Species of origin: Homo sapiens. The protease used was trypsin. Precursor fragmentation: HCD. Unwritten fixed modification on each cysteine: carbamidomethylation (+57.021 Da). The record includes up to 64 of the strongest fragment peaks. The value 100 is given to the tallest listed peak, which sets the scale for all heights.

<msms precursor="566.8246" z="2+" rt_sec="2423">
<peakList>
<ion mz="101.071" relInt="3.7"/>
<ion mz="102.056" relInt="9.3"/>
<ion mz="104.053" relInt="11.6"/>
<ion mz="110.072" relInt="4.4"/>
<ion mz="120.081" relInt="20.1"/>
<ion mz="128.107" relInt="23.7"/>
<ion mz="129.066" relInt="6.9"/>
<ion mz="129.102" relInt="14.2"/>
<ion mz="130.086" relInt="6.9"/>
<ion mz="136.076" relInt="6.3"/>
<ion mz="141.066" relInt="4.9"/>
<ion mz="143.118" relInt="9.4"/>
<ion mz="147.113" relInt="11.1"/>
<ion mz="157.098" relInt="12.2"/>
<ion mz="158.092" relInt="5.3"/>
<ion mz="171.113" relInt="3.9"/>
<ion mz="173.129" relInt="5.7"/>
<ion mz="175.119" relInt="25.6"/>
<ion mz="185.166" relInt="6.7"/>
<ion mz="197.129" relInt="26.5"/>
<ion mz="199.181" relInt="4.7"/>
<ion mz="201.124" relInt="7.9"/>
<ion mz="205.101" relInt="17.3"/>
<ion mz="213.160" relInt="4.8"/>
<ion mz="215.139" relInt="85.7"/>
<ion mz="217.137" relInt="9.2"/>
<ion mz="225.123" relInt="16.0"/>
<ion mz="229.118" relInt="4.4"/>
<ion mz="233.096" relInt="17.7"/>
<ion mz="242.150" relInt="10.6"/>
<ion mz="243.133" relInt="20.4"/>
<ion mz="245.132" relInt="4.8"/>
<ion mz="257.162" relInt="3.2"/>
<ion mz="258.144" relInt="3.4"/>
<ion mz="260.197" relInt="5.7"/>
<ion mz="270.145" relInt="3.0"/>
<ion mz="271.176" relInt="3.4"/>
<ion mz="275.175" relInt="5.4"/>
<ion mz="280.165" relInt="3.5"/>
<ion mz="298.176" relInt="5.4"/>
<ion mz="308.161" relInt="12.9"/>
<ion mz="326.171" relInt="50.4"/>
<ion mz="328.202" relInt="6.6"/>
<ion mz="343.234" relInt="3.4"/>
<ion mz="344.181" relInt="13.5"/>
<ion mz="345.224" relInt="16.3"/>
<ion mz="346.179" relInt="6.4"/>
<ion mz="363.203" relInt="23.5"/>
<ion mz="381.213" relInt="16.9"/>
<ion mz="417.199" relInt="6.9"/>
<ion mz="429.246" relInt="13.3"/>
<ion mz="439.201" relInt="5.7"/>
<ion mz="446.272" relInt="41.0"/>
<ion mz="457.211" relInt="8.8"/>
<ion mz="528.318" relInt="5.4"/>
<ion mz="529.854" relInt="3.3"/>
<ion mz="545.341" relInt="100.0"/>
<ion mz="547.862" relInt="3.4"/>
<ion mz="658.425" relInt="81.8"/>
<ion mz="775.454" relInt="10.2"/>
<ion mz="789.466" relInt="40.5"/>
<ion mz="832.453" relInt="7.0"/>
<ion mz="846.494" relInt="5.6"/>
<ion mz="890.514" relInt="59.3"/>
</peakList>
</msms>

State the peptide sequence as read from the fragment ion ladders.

For precursor m/z 566.8246 and charge 2+: neutral mass 1131.635 Da.

Take water plus a proton (19.018) as the start and read the y series from the C-terminus:
y1 175.119: +156.101 = R
y3 345.224: +170.105 = possibly A + V, or G + L/I
y4 446.272: +101.048 = T
y5 545.341: +99.069 = V
y6 658.425: +113.084 = L/I
y7 789.466: +131.041 = M
y8 890.514: +101.048 = T
End of the y ladder to MH+: 242.13 = possibly E + L/I, or K + N

From the N-terminus, the b series, with one proton (1.007) as its origin:
b2 243.133: +242.126 = possibly E + L/I, or K + N
b3 344.181: +101.048 = T

Together the steps give [242.126]TMLVT[170.105]R, with each open stretch written as its mass. Leu and Ile weigh the same, so both are written L.

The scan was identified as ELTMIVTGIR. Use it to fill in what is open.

Gap 242.126 -> EL (242.127)
Gap 170.105 -> GI (170.106)
Calculated mass 1131.632 Da; observed 1131.635 Da.

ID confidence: very high
Peak annotations:
a1+	102.06
imm M	104.05
int(GI-CO)	143.12
y1-NH3+	158.09
int(GI)	171.11
int(VT-CO)	173.13
y1+	175.12
int(IV-CO)	185.17
int(VT)	201.12
int(TM-CO)	205.10
int(IV)	213.16
a2+	215.14
int(MI-CO)	217.14
b2-H2O+	225.12
int(TM)	233.10
b2+	243.13
int(MI)	245.13
int(VTG)	258.14
y2-NH3+	271.18
b3-H2O+	326.17
b3+	344.18
y3+	345.22
int(LTM)	346.18
y4-NH3+	429.25
y4+	446.27
b4-H2O+	457.21
y5-NH3+	528.32
y5+	545.34
y6+	658.43
y7+	789.47
y8+	890.51